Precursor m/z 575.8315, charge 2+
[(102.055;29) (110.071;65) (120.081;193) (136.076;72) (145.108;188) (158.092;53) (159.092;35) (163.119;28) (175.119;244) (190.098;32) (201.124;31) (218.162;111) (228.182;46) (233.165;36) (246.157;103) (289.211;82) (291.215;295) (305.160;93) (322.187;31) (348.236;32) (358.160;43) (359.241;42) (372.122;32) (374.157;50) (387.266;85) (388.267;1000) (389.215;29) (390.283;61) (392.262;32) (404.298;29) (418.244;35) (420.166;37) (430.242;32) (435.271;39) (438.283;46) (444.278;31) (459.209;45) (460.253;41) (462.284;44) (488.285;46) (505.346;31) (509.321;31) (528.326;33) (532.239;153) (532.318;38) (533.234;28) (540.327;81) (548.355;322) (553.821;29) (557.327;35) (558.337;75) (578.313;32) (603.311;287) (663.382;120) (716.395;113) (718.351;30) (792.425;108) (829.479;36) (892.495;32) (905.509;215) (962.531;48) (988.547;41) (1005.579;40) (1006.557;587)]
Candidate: [+144.1021]-TLEDILFR
How sure: near certain, 99%
Formula: C50[13C]3H87N12[15N]O15
Monoisotopic mass: 1149.6516 Da
Error: -2.7 ppm
Bonds covered: 7 of 7
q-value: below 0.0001
Observed mass: 1149.648 Da
Stretches of unproven order: none
Fragment annotation:
ion	m/z
y4	548.355
b4	603.311
y1	175.119
y7	905.509
immonium F	120.081
intact tag	145.108
y5	663.382
b5	716.395
a1	218.162
y6	792.425
b1	246.157
y2-17	305.160
y1-17	158.092
b3	488.285
int. LED	358.160
b2	359.241
y3	435.271
b6	829.479
y3-17	418.244
y2	322.187
immonium E	102.055

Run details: Sample from Mus musculus. Digestion protease: trypsin. Spectra were acquired on Q Exactive.